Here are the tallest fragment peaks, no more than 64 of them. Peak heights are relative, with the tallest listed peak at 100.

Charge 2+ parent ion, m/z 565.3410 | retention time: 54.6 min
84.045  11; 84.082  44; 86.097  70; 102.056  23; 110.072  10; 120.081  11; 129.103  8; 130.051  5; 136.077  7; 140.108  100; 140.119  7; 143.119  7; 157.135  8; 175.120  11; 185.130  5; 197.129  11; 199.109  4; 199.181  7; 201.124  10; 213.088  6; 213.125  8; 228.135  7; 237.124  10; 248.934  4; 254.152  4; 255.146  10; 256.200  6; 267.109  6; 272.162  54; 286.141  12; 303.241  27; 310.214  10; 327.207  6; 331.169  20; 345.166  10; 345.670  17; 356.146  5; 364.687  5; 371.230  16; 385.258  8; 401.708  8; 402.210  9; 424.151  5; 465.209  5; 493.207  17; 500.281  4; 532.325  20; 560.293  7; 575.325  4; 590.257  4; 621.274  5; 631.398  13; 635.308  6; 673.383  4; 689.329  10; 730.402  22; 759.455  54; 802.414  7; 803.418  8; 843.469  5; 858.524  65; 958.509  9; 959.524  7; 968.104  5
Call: SK(prop)VQVFLPR
Estimated confidence: highly likely
Next best: none in contention
PTMs: propionylation on K2
Matched intensity: 31%
Backbone bonds with an ion: 6 of 8
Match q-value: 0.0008
Protein: Serpin B8 (SERPINB8, P50452)
Taxon: Homo sapiens
Stretches of unproven order: S1-K2, L7-P8
Peak labels: 84.045 = imm Q-NH3, 86.097 = imm L/I, 120.081 = imm F, 175.120 = y(1)+, 254.152 = b(2)-H2O+, 255.146 = y(2)-NH3+, 272.162 = b(2)+, 327.207 = VQV internal, 371.230 = b(3)+, 385.258 = y(3)+, 532.325 = y(4)+, 631.398 = y(5)+, 759.455 = y(6)+

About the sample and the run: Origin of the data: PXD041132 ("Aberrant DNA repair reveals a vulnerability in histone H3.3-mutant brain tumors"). Species sampled: Homo sapiens. Sample conditions: strain: U2OS; material: cells (histone gel bands from total extract). The protease here was trypsin. Fragment spectra were generated by HCD and measured on Q Exactive HF.